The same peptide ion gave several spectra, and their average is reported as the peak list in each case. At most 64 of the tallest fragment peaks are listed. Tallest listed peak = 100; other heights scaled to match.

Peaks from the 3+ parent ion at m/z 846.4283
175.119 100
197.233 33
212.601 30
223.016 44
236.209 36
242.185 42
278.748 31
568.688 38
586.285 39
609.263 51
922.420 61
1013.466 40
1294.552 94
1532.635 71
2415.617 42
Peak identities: 175.12 [y1] | 609.26 [y5] | 922.42 [y8] | 1294.55 [y11] | 1532.64 [y13] | 242.19 [b2]
Rank 1: KLGITFVFVTHDQEEALTMSDR
ID confidence: strong
Close rivals: -
Formula: C112H177N29O36S
Backbone bonds with an ion: 6 of 21
Protein match: Spermidine/putrescine import ATP-binding protein PotA (potA, P69874)
Location: 196-217
Residues the ladder does not order: K1-L2, G3-V9, T10-H11, D12-E14, E15-L17, T18-D21

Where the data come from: The sample is from Escherichia coli. For these spectra the fragmentation method was HCD.